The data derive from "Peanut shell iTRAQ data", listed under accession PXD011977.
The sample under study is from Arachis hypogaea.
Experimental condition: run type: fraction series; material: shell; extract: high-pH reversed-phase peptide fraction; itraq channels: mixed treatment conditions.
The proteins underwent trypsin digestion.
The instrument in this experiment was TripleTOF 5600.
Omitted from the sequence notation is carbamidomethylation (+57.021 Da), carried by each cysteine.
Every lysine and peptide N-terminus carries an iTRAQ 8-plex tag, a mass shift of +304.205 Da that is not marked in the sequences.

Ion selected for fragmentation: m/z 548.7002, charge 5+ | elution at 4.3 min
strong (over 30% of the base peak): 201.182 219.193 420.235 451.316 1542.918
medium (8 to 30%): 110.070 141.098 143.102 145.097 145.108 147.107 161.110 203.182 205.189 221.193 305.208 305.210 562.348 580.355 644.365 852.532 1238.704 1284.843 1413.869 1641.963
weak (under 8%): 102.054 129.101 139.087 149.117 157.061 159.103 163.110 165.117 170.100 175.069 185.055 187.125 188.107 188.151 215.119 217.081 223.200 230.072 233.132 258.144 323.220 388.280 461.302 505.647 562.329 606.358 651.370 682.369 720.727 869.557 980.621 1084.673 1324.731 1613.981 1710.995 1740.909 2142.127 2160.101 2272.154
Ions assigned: {"451.32": "y1 +K", "580.36": "y2 +E", "420.24": "b1 +D", "852.53": "b2 +K", "1284.84": "b3 +K", "1413.87": "b4 +E", "1542.92": "b5 +E", "1641.96": "b6 +V", "644.37": "b9^3 +SSD", "682.37": "b10^3 +N", "2160.10": "b11 +D", "720.73": "b11^3", "562.35": "y2-18", "1711.00": "b7-18", "2142.13": "b11-18", "2272.15": "b12-17", "1613.98": "a6", "102.05": "E immonium", "305.21": "cleaved tag"}
Leading candidate: DKKEEVSSDNDEK
Certainty: 0.99
PTMs: only the fixed ones; Elemental formula: C88[13C]28H195N29[15N]4O41; Calculated mass: 2738.5009 Da; Explained intensity: 38%; Cleavages seen: 10 of 12; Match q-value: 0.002